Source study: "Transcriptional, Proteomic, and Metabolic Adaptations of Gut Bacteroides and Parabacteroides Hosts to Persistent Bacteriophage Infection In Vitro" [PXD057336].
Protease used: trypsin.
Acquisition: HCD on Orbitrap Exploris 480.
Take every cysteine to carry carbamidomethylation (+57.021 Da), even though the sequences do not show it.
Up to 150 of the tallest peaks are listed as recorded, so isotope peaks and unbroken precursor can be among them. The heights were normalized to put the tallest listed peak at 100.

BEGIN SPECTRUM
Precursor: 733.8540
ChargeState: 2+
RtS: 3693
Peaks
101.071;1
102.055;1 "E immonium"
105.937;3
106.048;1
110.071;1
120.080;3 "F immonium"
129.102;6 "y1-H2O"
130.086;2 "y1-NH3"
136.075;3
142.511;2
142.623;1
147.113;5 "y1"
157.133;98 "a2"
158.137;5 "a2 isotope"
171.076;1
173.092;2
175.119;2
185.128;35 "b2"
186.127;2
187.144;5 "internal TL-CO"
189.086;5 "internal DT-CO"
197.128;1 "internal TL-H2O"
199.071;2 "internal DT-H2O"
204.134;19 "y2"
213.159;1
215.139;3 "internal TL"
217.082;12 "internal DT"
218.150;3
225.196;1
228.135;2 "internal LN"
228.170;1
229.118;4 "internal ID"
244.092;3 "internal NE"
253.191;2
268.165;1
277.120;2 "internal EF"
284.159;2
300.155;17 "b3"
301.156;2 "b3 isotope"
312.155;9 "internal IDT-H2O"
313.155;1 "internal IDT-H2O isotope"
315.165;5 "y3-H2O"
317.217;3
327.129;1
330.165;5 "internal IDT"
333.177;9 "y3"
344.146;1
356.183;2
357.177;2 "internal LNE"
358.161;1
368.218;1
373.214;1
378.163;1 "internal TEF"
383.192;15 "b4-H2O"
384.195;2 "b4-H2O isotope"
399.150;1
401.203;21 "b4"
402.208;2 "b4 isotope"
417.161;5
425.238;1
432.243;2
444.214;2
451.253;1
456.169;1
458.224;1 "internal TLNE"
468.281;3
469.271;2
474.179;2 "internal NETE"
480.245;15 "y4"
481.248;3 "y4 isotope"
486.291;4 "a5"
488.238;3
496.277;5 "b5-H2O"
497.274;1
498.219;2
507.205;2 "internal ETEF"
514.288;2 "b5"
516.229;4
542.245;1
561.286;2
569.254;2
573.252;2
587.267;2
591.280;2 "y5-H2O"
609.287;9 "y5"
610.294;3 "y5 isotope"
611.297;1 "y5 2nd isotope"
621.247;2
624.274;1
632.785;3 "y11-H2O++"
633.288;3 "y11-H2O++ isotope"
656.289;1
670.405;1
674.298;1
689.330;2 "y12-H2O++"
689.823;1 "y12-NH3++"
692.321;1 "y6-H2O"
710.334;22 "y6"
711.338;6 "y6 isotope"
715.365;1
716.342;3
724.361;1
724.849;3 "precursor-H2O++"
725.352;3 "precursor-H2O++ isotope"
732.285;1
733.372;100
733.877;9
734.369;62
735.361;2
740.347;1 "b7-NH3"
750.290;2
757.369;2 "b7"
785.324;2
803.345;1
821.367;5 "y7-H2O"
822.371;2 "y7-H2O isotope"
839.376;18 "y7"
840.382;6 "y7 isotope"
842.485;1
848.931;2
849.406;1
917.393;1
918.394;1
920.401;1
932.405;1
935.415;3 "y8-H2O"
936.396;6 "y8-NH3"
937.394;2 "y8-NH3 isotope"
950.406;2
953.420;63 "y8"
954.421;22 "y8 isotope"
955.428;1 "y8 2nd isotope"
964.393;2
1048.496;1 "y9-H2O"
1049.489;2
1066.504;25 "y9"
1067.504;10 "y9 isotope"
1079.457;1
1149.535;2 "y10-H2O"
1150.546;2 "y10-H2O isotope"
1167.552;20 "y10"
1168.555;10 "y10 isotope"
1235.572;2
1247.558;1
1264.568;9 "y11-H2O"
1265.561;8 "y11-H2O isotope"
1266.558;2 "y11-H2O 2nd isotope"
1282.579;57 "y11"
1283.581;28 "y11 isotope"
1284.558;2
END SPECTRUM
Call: AIDTLNETEFEGK [firm, 99%]
Modified residues: none; Theoretical neutral mass: 1465.6937 Da; Matched intensity: 71%; Precursor neutral mass: 1465.693 Da; Order not fixed by the main ion series: A1-I2